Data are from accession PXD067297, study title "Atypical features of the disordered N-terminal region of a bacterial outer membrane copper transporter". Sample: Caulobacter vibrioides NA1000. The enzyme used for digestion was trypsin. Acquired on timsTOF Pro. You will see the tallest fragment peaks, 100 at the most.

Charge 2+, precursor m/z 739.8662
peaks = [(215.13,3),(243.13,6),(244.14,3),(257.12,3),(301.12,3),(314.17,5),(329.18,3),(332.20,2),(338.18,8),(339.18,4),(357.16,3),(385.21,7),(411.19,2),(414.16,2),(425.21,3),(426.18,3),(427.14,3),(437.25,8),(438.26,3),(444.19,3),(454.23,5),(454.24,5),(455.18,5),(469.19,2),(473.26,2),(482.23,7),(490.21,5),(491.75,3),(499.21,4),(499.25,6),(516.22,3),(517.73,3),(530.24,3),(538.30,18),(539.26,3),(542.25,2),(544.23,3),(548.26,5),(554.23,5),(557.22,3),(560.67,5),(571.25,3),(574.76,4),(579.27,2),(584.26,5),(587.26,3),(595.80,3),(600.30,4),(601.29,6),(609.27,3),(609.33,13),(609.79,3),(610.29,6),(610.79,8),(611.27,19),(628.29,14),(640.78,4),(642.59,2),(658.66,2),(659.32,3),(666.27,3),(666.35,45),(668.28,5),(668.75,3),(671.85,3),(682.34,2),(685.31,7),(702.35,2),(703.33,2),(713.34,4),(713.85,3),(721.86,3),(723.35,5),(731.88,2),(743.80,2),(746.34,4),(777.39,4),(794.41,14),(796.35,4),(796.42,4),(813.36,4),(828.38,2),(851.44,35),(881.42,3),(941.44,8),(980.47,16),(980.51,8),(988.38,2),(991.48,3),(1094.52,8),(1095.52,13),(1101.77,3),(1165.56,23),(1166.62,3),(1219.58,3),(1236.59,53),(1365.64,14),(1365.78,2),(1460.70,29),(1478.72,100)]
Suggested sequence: IEAANQ(deam)GQGATVYR [high, 99%]
Elemental formula: C62H99N19O23 | Share of listed intensity explained: 64% | Backbone bonds with an ion: 12 of 13 | Protein's organism: Caulobacter vibrioides | Measured neutral mass: 1477.718 Da
Matched peaks:
338.18,y2
437.25,y3
538.30,y4
609.33,y5
666.35,y6
794.41,y7
851.44,y8
980.47,y9
1094.52,y10
1165.56,y11
1236.59,y12
1365.64,y13
243.13,b2
314.17,b3
385.21,b4
499.25,b5
628.29,b6
685.31,b7
941.44,b10
777.39,y7-NH3
539.26,y10-NH3++
574.76,y11-NH3++
1219.58,y12-NH3
609.79,y12-H2O++
482.23,b5-NH3
610.29,b6-H2O
611.27,b6-NH3
668.28,b7-NH3
796.35,b8-NH3
600.30,a6
1478.72,p
301.12,internal NQ(deam)G